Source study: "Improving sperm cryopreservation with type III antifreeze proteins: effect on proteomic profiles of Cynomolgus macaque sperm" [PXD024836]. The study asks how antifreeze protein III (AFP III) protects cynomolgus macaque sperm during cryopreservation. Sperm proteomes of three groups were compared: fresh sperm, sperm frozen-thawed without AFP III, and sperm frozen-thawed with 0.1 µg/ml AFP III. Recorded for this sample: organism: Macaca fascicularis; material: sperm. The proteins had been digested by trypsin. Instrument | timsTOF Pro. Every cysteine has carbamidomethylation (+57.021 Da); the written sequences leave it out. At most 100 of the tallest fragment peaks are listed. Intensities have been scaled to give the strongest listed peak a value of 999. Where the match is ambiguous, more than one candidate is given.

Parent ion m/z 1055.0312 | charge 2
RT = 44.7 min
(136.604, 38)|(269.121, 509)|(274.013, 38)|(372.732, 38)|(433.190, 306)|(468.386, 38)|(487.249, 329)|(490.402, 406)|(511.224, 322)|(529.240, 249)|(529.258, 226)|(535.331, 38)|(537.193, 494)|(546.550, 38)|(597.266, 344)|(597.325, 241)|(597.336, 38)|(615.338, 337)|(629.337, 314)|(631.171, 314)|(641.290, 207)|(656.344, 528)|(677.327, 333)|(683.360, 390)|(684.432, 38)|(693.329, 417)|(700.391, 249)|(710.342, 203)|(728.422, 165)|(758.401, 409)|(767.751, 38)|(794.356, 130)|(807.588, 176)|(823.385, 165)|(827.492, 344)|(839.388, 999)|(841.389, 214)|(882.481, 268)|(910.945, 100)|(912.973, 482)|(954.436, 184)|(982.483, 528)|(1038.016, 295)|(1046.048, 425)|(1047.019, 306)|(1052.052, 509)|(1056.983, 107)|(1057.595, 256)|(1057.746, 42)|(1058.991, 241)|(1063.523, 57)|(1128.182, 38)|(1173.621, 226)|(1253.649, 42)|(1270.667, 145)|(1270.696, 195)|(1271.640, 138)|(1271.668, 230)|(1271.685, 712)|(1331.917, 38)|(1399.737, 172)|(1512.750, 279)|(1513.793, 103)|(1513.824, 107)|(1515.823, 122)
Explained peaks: 269.121 b3-H2O, 487.249 y4, 597.266 b5, 597.336 y5-H2O, 615.338 y5, 693.329 b6-NH3, 710.342 b6, 728.422 y6, 827.492 y7, 839.388 b7, 1046.048 p-H2O++, 1173.621 y10, 1253.649 y11-NH3, 1270.696 y11, 1399.737 y12
Proposed sequence: ANTYFLEPNTMVLKPNEK (90%)
Chemical formula: C95H149N23O29S; Monoisotopic mass: 2108.0612 Da; Precursor error: -6.3 ppm; Intensity explained: 30%; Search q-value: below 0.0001; Measured neutral mass: 2108.048 Da; Order not fixed by the main ion series: A1-F5, N9-M11, P15-K18